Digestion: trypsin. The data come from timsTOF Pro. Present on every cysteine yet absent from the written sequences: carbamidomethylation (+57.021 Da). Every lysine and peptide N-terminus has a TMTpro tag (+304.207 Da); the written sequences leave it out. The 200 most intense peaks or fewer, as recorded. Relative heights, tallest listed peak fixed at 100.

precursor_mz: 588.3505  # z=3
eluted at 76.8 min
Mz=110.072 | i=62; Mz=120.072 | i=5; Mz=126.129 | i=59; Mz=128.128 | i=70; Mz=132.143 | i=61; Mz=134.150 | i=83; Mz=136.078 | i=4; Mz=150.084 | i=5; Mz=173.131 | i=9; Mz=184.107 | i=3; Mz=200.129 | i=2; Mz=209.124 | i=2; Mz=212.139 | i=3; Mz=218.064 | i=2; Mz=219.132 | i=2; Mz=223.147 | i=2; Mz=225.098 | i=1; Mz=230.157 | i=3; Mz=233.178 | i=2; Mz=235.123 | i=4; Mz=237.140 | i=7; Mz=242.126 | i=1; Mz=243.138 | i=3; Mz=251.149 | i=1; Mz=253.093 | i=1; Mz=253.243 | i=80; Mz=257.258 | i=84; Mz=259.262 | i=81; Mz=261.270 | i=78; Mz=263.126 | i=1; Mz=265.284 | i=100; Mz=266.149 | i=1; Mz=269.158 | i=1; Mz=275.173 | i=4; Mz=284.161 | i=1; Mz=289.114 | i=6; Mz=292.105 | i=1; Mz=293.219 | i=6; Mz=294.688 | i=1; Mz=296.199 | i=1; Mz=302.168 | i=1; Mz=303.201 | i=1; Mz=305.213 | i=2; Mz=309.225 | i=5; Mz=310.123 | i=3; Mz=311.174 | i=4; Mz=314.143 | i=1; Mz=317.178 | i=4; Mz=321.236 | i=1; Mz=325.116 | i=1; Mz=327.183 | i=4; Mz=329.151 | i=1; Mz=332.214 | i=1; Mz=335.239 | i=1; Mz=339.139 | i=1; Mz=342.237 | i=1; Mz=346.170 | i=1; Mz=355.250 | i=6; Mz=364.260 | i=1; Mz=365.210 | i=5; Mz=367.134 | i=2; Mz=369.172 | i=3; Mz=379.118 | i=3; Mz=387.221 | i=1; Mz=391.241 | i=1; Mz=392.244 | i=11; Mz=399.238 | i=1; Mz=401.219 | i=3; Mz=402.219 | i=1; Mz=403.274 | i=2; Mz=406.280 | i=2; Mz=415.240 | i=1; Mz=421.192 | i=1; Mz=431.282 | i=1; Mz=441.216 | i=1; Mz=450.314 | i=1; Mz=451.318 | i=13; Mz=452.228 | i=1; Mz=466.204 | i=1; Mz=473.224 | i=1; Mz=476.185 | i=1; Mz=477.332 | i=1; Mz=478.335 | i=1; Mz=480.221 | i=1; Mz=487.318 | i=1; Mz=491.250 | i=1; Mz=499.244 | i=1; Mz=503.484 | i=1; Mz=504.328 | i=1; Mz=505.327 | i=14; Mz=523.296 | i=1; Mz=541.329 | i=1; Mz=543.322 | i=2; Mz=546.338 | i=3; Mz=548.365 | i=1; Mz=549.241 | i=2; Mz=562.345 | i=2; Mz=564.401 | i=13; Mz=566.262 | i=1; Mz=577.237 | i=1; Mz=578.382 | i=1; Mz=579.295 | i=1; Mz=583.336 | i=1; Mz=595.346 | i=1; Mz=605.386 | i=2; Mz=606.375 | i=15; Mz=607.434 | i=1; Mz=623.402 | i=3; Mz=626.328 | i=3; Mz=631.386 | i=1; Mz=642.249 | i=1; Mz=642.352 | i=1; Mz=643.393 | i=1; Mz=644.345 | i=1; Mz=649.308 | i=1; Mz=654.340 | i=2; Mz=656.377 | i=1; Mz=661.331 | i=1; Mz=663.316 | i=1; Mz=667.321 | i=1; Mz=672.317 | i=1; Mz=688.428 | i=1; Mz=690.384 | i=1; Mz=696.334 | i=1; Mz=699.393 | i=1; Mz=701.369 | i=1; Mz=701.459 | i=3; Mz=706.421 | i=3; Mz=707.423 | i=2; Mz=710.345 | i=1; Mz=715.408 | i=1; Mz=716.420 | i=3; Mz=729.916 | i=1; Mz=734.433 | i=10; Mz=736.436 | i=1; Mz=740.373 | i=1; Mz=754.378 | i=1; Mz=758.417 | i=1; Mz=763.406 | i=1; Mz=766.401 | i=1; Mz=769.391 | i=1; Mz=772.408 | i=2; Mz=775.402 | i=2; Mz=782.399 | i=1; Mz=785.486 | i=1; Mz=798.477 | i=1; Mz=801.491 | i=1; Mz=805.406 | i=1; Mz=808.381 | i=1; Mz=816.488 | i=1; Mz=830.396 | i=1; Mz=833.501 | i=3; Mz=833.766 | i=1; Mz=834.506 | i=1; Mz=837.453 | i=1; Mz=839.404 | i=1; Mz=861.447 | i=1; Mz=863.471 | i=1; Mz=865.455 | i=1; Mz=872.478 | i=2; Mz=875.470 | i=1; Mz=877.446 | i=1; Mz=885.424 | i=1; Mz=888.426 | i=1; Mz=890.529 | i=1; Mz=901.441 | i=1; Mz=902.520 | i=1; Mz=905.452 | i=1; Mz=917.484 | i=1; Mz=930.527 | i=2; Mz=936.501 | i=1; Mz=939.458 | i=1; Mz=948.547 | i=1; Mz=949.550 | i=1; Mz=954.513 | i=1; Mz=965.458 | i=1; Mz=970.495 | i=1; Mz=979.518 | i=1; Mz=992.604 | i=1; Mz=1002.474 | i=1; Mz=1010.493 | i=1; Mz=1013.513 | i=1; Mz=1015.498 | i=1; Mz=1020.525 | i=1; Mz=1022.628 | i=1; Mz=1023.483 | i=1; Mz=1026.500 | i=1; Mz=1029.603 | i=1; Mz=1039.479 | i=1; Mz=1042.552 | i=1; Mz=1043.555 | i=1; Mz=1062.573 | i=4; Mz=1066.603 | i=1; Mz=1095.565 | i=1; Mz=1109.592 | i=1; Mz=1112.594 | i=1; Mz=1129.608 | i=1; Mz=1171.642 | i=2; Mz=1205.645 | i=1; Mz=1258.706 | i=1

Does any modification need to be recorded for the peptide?
No.

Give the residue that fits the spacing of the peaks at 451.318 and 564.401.
That is a gap of 113.083, so it matches leucine or isoleucine (L/I) (residue mass 113.084).

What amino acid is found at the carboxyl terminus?
Lysine [K].

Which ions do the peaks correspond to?
134.150 -> reporter ion, 128.128 -> reporter ion, 110.072 -> imm(H), 132.143 -> reporter ion, 126.129 -> reporter ion, 606.375 -> b3+, 505.327 -> b2+, 564.401 -> y2+, 451.318 -> y1+, 392.244 -> b1+, 734.433 -> b4+, 1062.573 -> b8+, 701.459 -> y3+, 716.420 -> b4-H2O+, 833.501 -> b5+, 305.213 -> cleaved tag, 930.527 -> y6+, 367.134 -> int GGDH, 890.529 -> b6+, 578.382 -> a3+, 487.318 -> b2-H2O+, 477.332 -> a2+, 1258.706 -> y9+, 816.488 -> y4+, 1029.603 -> y7+, 834.506 -> b5+ M+1, 798.477 -> y4-H2O+

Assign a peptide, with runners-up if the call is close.
  SLTQVGGDHIK | 0.99

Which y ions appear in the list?
y1, y2, y3, y4, y6, y7 and y9.

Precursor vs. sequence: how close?
Error +3.5 ppm vs. calculated m/z 588.3484.